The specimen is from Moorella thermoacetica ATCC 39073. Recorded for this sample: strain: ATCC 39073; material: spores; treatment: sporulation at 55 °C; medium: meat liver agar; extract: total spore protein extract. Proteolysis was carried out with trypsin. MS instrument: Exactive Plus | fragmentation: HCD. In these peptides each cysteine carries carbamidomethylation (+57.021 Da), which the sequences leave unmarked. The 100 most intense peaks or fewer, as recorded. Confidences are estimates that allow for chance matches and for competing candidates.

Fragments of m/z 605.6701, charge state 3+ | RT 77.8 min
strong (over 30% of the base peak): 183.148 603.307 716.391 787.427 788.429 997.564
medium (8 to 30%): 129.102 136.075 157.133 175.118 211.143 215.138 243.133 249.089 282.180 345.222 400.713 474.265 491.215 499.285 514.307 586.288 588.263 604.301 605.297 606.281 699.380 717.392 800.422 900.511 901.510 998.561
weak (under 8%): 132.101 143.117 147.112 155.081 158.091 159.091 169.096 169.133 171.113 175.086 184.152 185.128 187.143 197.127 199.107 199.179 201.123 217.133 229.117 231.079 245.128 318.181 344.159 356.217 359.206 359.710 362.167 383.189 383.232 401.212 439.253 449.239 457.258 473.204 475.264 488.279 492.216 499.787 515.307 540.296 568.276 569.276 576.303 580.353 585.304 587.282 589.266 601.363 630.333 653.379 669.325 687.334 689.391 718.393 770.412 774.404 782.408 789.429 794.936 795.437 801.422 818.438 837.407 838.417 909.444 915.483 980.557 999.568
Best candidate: M(+15.99)TIELITPIAIEEGLR [high, 99%]
Molecular formula: C80H139N19O26S | Calculated monoisotopic mass: 1813.9859 Da | Precursor mass error: +1.4 ppm | Neutral mass: 1813.988 Da | Residues the ladder does not order: M1-T2, I3-E4, L5-T7, G14-L15
Fragment ions: 143.117 int GL-CO, 157.133 int IA-CO, 158.091 y1-NH3, 171.113 int GL, 175.118 y1, 183.148 int PI-CO, 184.152 int PI-CO M+1, 185.128 int IA, 187.143 int TI-CO, 197.127 int TI-H2O, 199.107 int TP, 211.143 int PI, 215.138 int TI, 231.079 b2-H2O, 243.133 int IE, 249.089 b2, 282.180 int PIA, 344.159 b3-H2O, 345.222 y3, 356.217 int IEL, 473.204 b4-H2O, 474.265 y4, 475.264 y4 M+1, 491.215 b4, 492.216 b4 M+1, 499.285 y9++, 499.787 y9++ M+1, 540.296 b5-CH4SO, 586.288 b5-H2O, 603.307 y5, 716.391 y6, 717.392 y6 M+1, 718.393 y6 M+2, 787.427 y7, 788.429 y7 M+1, 789.429 y7 M+2, 800.422 b7-H2O, 801.422 b7-H2O M+1, 900.511 y8, 901.510 y8 M+1, 915.483 b8, 997.564 y9, 998.561 y9 M+1, 999.568 y9 M+2